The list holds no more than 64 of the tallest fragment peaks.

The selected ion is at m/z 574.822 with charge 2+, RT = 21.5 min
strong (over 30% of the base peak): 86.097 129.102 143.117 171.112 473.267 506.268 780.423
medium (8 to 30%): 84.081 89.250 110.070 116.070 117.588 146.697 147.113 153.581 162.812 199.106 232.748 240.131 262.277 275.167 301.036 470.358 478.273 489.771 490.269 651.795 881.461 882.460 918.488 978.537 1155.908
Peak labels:
147.113  y(1)
275.167  y(2)
473.267  y(4)
780.423  y(7)
978.537  y(9)
489.771  y(9)^2+
171.112  b(2)
129.102  y(1)-18
143.117  a(2)
199.106  int(PT)
506.268  int(PTGLH)
84.081  imm(K-17)
86.097  imm(L/I)
110.070  imm(H)
490.269  y(9)^2+ 13C
Likeliest peptide: GIPTGLHPTQK
Estimated confidence: near certain
Next best: -
Modified residues: none
Elemental formula: C51H85N15O15
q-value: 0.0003
Protein: DNA gyrase subunit B (gyrB, A0A0K2G792)
Taxon: Nitrospira moscoviensis
Residues the ladder does not order: G1-I2, P3-T4, G5-H7, P8-T9

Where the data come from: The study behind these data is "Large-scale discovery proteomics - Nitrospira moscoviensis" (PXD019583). The biological source of the sample is Nitrospira moscoviensis. Recorded for this sample: run type: fraction series; strain: M-1; genome: NZ_CP011801.1; material: cells; medium: NOB mineral salts medium with nitrite; setting: membrane bioreactor, steady state; extract: soluble protein fraction, high pH reversed-phase fractionated; fraction: high pH fraction 4. Peptides were generated by digestion with trypsin. The instrument in this experiment was Q Exactive.